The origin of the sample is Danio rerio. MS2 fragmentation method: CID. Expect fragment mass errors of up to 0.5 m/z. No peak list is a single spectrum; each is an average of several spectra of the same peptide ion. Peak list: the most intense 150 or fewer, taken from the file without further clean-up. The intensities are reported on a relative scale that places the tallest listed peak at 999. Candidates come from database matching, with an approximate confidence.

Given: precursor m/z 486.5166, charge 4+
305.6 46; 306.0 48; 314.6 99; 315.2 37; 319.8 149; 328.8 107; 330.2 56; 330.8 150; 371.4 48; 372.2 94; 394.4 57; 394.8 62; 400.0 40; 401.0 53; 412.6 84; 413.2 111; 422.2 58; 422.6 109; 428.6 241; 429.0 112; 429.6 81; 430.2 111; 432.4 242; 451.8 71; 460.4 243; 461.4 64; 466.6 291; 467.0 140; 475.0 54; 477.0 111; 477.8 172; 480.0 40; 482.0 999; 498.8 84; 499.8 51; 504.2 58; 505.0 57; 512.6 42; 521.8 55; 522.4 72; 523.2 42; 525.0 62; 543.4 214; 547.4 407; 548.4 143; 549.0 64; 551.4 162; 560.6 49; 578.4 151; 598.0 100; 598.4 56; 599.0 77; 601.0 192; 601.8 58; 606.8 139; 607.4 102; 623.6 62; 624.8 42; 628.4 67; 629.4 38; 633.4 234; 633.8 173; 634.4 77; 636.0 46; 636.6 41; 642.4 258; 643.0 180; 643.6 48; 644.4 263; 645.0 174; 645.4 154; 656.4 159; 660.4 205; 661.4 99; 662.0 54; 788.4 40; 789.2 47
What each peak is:
- 432.4: y4
- 547.4: y5
- 660.4: y6
- 551.4: y11^2+
- 601.0: y12^2+
- 644.4: y13^2+
- 543.4: b5
- 656.4: b6
- 328.8: b6^2+
- 578.4: b11^2+
- 642.4: b13^2+ or y6-H2O
- 482.0: p-H2O^4+
- 548.4: y5 iso1
- 661.4: y6 iso1
Ranked matches:
  RGIESLSVEALGALDGDLK (confidence 0.99)
Molecular formula: C83H143N23O30
Calculated mass: 1942.0371 Da
Share of listed intensity explained: 39%
Bond coverage: 8 of 18
Order not fixed by the main ion series: R1-S5, E9-L11, G12-A13, G16-K19